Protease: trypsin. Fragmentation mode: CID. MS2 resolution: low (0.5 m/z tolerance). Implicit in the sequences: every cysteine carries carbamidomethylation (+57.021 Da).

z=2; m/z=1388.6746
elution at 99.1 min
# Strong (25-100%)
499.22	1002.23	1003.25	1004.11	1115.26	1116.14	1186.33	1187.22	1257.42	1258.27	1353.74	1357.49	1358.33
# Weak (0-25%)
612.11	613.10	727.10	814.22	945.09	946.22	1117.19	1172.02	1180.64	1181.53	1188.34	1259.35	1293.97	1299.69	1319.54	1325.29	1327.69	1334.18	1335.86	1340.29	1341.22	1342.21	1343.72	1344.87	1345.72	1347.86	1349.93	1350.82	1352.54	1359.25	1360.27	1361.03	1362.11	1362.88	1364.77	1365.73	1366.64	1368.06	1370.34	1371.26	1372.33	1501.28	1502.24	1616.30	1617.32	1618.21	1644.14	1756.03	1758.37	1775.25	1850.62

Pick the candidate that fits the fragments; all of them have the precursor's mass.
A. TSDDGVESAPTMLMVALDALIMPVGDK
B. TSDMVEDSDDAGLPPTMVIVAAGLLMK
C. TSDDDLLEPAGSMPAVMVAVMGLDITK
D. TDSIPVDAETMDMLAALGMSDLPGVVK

Answer: D, TDSIPVDAETMDMLAALGMSDLPGVVK.

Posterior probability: 0.99
Fragment matches: 1002.23 (y10), 1003.25 (y10 M+1), 1186.33 (y12), 1257.42 (y13), 499.22 (y5), 1115.26 (y11), 1258.27 (y13 M+1), 1116.14 (y11 M+1), 1187.22 (y12 M+1), 1370.34 (y14), 1371.26 (y14 M+1), 1180.64 (y23^2), 612.11 (y6), 945.09 (y9), 814.22 (y8), 1352.54 (y14-H2O), 727.10 (y7), 946.22 (y9 M+1)